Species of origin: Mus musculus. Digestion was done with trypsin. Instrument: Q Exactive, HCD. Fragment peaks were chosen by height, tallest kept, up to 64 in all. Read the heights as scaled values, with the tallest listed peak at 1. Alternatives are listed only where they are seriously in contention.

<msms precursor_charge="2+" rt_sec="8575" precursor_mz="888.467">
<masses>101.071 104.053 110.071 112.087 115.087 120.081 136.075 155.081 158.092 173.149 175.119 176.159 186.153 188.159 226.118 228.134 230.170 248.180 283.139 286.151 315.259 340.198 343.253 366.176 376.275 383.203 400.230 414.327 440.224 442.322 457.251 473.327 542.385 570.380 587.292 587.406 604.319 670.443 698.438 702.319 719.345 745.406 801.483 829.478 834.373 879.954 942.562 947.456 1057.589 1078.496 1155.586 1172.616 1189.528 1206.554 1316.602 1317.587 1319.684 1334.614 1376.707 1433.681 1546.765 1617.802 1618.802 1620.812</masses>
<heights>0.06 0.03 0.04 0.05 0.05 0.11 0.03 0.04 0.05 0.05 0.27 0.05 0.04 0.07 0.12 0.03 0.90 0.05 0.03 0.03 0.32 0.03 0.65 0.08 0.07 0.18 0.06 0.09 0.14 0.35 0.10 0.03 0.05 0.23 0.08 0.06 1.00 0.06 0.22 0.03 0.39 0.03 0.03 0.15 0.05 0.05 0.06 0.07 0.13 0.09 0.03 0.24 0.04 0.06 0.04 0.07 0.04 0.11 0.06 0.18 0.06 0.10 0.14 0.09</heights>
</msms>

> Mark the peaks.
175.119 y_1; 400.230 y_3; 457.251 y_4; 604.319 y_5; 719.345 y_6; 834.373 y_7; 947.456 y_8; 1078.496 y_9; 1206.554 y_10; 1334.614 y_11; 1433.681 y_12; 343.253 b_1; 442.322 b_2; 570.380 b_3; 698.438 b_4; 829.478 b_5; 942.562 b_6; 1057.589 b_7; 1172.616 b_8; 1319.684 b_9; 1376.707 b_10; 158.092 y_1-NH3; 286.151 y_2-NH3; 383.203 y_3-NH3; 440.224 y_4-NH3; 587.292 y_5-NH3; 702.319 y_6-NH3; 1189.528 y_10-NH3; 1316.602 y_11-H2O; 1317.587 y_11-NH3; 1155.586 b_8-NH3; 315.259 a_1; 414.327 a_2; 542.385 a_3; 670.443 a_4; 801.483 a_5; 879.954 precursor-NH3 2+; 155.081 int(GP); 226.118 int(PQ); 228.134 int(VQ); 283.139 int(GPQ); 101.071 imm. Q; 104.053 imm. M; 112.087 imm. R-NH3; 120.081 imm. F; 230.170 intact tag

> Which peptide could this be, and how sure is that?
[+229.1629]-LVQQMLDDFGPQR, 99%

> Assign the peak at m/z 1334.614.
The ion observed at m/z 1334.614 is y_11. It represents the last 11 residues (QQMLDDFGPQR), charge 1+.